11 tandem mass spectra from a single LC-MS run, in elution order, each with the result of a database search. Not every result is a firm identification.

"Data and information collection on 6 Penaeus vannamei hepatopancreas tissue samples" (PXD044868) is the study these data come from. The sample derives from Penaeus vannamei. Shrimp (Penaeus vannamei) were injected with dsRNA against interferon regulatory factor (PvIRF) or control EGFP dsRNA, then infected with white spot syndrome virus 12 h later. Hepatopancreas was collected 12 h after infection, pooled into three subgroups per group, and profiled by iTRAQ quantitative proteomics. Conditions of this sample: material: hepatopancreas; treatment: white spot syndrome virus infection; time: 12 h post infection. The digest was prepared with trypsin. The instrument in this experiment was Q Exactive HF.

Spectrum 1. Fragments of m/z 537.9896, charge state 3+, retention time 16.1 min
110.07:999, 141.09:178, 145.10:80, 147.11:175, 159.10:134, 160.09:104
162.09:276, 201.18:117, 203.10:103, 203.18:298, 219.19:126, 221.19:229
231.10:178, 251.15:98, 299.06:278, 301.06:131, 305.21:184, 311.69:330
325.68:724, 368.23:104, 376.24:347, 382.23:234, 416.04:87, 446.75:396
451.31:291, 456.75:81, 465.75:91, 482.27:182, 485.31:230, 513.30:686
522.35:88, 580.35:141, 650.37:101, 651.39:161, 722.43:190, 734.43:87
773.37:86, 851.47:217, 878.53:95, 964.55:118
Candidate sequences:
1) TEAK[iTRAQ8plex]PSTAAK[iTRAQ8plex], moderate
Neutral mass: 1610.947 Da
Peak labels:
451.31  y1
382.23  y5-H2O^2
305.21  tag ion
231.10  b2
203.10  a2
878.53  y6
522.35  y2
734.43  b4

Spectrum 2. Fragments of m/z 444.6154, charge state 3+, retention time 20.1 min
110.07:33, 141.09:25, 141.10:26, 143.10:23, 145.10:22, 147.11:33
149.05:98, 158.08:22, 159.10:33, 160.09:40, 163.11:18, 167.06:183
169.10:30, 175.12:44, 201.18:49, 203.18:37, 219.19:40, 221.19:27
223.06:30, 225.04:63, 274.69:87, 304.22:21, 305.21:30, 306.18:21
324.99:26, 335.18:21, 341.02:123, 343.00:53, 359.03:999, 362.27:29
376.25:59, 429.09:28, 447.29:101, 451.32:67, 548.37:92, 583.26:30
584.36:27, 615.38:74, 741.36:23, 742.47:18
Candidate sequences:
1) [iTRAQ8plex]-AAPAPAPK[iTRAQ8plex] picked at isotope +1, very high
Chemical formula: C47[13C]14H103N15[15N]2O15
Calculated monoisotopic mass: 1329.8230 Da
Neutral mass: 1330.824 Da (M+1 peak)
Order not fixed by the main ion series: P3-A4, P5-A6
Peak labels:
447.29  b2
548.37  y2
274.69  y2^2
615.38  b4
451.32  y1
376.25  b1
305.21  tag ion

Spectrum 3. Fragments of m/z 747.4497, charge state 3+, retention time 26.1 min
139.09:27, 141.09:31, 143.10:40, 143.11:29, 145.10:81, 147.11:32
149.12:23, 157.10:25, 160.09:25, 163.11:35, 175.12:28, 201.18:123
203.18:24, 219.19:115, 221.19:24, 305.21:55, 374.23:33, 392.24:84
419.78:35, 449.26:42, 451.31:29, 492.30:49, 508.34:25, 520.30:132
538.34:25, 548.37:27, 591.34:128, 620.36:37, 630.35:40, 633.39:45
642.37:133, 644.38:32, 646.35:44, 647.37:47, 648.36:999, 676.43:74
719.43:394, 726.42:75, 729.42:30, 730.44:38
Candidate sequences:
1) [iTRAQ8plex]-TK[iTRAQ8plex]PVGTGSDLPAGK[iTRAQ8plex], moderate
Neutral mass: 2239.327 Da
Peak labels:
726.42  b9^2
676.43  y4
305.21  tag ion
419.78  b2^2
451.31  y1
508.34  y2

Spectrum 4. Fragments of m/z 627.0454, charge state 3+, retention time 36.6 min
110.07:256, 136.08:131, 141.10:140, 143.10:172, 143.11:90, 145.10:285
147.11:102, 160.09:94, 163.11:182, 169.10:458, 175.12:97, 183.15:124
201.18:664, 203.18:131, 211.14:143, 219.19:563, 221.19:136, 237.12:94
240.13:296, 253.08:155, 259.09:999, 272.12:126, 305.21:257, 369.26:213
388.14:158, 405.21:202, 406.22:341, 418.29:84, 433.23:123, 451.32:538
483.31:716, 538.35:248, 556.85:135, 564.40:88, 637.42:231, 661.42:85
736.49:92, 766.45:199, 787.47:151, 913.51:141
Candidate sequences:
1) [iTRAQ8plex]-K[iTRAQ8plex]LDFPSMK[iTRAQ8plex] picked at isotope +1, high
Chemical formula: C65[13C]21H144N19[15N]3O21S
Calculated monoisotopic mass: 1877.1213 Da
Neutral mass: 1878.114 Da (M+1 peak)
Order not fixed by the main ion series: L2-D3, P5-M7
Peak labels:
483.31  b3^2
451.32  y1
305.21  tag ion
369.26  b1^2
766.45  y4
913.51  y5
556.85  b4^2

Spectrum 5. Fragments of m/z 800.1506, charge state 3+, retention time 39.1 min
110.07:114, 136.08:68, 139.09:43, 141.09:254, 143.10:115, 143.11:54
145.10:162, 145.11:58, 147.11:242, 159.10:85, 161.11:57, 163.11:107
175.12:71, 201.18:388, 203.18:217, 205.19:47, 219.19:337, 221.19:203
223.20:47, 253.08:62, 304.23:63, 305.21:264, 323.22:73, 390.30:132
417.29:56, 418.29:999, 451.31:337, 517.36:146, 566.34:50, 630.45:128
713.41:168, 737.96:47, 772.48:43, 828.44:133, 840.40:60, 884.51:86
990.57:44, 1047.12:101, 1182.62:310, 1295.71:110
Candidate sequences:
1) [iTRAQ8plex]-IVLPAK[iTRAQ8plex]EDIETEK[iTRAQ8plex] picked at isotope +1, moderate
Neutral mass: 2397.430 Da (M+1 peak)
Peak labels:
418.29  b1
451.31  y1
517.36  b2
390.30  a1
630.45  b3
737.96  b8^2
990.57  y12^2

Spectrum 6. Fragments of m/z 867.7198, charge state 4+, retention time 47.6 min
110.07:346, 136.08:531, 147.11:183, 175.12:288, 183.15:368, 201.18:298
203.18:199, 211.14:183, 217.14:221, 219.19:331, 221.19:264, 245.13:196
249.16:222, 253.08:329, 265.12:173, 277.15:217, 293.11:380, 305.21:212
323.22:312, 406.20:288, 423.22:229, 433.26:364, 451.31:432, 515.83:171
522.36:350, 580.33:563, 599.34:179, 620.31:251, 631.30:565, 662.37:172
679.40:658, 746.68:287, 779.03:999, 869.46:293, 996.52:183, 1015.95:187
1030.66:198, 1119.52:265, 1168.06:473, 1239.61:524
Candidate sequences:
1) [iTRAQ8plex]-EVEPHLPEHC[Carbamidomethyl]IFASNTSALPIGQIAK[iTRAQ8plex] picked at isotope +1, low
2) [iTRAQ8plex]-EVEPHLPEHC[Carbamidomethyl]IFASN[Deamidated]TSALPIGQIAK[iTRAQ8plex], very low
The 1 Da shift has two readings: isotope or deamidation.
Neutral mass: 3466.850 Da (M+1 peak)
Peak labels for the first candidate:
451.31  y1
522.36  y2
110.07  immonium H
1030.66  y7
662.37  b3
515.83  y7^2

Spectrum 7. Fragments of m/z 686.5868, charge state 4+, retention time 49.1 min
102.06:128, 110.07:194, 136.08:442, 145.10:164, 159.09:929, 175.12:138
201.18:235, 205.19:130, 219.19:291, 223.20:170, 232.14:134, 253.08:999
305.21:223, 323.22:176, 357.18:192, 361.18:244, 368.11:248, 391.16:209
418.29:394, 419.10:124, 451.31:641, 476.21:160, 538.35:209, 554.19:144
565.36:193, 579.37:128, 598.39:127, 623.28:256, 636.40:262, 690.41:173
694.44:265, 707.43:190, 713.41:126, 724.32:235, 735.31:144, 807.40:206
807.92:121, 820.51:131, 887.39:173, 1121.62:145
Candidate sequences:
1) [iTRAQ8plex]-IFAWPHRDNN[Deamidated]GIEYTFDEGR picked at isotope +1, moderate
2) [iTRAQ8plex]-IFAWPHRDN[Deamidated]NGIEYTFDEGR picked at isotope +1, very low
Neutral mass: 2742.318 Da (M+1 peak)
Peak labels for the first candidate:
159.09  immonium W
136.08  immonium Y
418.29  b1
636.40  b3
623.28  y5
361.18  y3
724.32  y6
807.40  b11^2
110.07  immonium H
565.36  b2
887.39  y7
476.21  y4
735.31  internal-PHRDNN[Deamidated]
175.12  y1
232.14  y2
102.06  immonium E

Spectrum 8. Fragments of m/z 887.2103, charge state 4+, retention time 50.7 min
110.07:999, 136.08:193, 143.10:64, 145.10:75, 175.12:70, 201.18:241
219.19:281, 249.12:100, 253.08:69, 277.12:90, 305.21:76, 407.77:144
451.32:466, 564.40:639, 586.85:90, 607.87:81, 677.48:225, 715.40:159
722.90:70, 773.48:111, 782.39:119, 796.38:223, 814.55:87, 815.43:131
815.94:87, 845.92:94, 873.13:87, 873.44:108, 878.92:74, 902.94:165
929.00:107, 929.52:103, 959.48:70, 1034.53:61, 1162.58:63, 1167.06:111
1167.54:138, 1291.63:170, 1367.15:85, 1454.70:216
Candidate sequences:
1) FEPIRDYLQEYHVNLGQNDITADHIIK[iTRAQ8plex], very high
Chemical formula: C153[13C]7H245N42[15N]O48
Calculated monoisotopic mass: 3544.8257 Da
Neutral mass: 3544.812 Da
Order not fixed by the main ion series: F1-E2, P3-L8, G16-D19, I20-D23
Peak labels:
110.07  immonium H
564.40  y2
451.32  y1
677.48  y3
796.38  b12^2
1454.70  b11
136.08  immonium Y
1291.63  b10
902.94  b14^2
407.77  y4^2
249.12  a2
845.92  b13^2
277.12  b2
814.55  y4
607.87  y8^2
959.48  b15^2
1162.58  b9
1034.53  b8

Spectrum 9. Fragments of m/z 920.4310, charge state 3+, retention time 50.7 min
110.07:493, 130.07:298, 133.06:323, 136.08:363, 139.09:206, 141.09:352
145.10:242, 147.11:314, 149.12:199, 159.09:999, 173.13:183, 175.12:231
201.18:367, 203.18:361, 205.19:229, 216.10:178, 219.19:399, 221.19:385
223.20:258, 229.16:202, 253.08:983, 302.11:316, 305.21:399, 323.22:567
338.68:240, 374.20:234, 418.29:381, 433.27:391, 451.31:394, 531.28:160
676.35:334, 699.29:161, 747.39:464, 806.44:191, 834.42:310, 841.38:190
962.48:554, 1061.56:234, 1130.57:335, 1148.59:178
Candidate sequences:
1) [iTRAQ8plex]-QNEASQVSITSTDFFTHENWN, high
Chemical formula: C113[13C]7H175N32[15N]O42
Calculated monoisotopic mass: 2758.2778 Da
Neutral mass: 2758.271 Da
Order not fixed by the main ion series: N2-E3, I9-T16, H17-W20
Peak labels:
159.09  immonium W
962.48  b6
110.07  immonium H
747.39  b4
433.27  b1
1130.57  b8-H2O
676.35  b3
133.06  y1
302.11  y2-NH3
834.42  b5
1061.56  b7
1148.59  b8
699.29  y5

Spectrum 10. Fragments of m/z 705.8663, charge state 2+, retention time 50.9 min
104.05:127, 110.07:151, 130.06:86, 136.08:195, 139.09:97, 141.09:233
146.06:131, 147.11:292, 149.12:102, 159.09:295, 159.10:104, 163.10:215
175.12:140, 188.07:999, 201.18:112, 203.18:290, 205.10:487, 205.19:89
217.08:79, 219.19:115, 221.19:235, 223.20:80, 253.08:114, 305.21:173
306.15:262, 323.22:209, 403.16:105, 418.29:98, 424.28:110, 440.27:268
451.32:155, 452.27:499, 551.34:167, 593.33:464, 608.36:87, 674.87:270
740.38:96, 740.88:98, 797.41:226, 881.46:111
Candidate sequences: no peptide assigned
Neutral mass: 1409.718 Da

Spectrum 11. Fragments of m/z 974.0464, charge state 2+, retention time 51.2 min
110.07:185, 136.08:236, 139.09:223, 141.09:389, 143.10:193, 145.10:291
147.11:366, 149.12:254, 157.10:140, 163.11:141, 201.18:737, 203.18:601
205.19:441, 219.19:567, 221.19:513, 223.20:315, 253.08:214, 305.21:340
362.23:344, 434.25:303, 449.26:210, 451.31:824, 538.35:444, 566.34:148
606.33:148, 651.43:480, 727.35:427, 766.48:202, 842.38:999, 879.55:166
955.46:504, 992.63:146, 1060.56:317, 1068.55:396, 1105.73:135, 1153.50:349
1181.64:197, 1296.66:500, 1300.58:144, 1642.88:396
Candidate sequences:
1) [iTRAQ8plex]-GSYN[Deamidated]DILLDISK[iTRAQ8plex], very high
Chemical formula: C73[13C]14H143N19[15N]2O28
Calculated monoisotopic mass: 1946.0822 Da
Neutral mass: 1946.078 Da
Order not fixed by the main ion series: Y3-N4
Peak labels:
842.38  b5
451.31  y1
955.46  b6
1296.66  b9
651.43  y3
538.35  y2
727.35  b4
1068.55  b7
362.23  b1
136.08  immonium Y
449.26  b2
1181.64  b8
879.55  y5
992.63  y6
1105.73  y7